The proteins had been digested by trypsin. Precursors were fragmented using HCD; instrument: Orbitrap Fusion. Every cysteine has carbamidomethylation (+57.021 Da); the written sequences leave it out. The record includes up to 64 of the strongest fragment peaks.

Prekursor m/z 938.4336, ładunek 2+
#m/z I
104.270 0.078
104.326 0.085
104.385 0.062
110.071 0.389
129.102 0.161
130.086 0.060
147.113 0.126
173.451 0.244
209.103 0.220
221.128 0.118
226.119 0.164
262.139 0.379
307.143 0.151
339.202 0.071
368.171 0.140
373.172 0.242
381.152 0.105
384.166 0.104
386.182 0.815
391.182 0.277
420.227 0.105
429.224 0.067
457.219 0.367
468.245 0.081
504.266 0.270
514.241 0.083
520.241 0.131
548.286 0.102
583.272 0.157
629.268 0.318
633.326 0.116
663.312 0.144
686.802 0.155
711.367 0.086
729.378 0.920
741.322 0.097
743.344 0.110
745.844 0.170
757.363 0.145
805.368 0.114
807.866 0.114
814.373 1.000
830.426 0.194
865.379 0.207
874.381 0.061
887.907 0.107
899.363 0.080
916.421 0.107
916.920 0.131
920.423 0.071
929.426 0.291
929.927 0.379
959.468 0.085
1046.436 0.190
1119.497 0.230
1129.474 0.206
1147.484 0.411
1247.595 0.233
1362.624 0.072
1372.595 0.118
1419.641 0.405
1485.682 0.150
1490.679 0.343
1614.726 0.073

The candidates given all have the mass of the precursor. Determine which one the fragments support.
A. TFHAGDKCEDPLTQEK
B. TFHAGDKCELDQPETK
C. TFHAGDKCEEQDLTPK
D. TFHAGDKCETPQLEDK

Pick D, TFHAGDKCETPQLEDK. Ion types: b and y; matched: 18 for A, 18 for B, 18 for C and 29 for D.

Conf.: almost certain
Matched peaks:
  147.113 y1
  262.139 y2
  391.182 y3
  504.266 y4
  729.378 y6
  830.426 y7
  959.468 y8
  1119.497 y9
  1247.595 y10
  1362.624 y11
  1419.641 y12
  1490.679 y13
  745.844 y13++
  814.373 y14++
  887.907 y15++
  386.182 b3
  457.219 b4
  514.241 b5
  629.268 b6
  757.363 b7
  1046.436 b9
  1147.484 b10
  1372.595 b12
  686.802 b12++
  1485.682 b13
  743.344 b13++
  1614.726 b14
  807.866 b14++
  865.379 b15++
  129.102 y1-H2O
  130.086 y1-NH3
  373.172 y3-H2O
  711.367 y6-H2O
  805.368 y14-H2O++
  368.171 b3-H2O
  1129.474 b10-H2O
  221.128 a2
  429.224 a4
  929.426 precursor-H2O++
  209.103 int. HA
  226.119 int. PQ
  339.202 int. PQL
  381.152 int. HAGD
  468.245 int. PQLE
  583.272 int. PQLED
  110.071 immonium H
  929.927 precursor-H2O++ iso1